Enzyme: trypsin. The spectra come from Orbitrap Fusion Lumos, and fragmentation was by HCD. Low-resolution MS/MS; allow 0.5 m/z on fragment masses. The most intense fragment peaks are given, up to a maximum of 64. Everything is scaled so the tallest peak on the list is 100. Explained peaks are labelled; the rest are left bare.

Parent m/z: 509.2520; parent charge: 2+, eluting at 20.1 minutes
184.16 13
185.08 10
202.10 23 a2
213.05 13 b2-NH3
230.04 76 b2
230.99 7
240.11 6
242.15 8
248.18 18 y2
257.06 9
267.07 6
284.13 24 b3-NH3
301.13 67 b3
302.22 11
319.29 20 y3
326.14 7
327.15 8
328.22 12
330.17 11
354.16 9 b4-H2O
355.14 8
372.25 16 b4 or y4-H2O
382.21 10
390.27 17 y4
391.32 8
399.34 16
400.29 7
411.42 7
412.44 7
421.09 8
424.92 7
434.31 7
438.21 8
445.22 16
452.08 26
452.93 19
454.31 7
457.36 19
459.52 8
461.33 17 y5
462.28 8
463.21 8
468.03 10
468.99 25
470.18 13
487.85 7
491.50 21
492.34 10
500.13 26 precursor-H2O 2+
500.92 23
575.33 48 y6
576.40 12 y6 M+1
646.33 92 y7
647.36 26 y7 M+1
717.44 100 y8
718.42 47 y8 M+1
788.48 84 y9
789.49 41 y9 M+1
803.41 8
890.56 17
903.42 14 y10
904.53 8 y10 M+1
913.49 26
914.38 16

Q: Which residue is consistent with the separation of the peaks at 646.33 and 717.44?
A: The residue matching the gap of 71.11 is alanine (A), residue mass 71.04.

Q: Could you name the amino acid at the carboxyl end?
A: Lysine, K.

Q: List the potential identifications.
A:
1. NDAAANAAATK: 0.99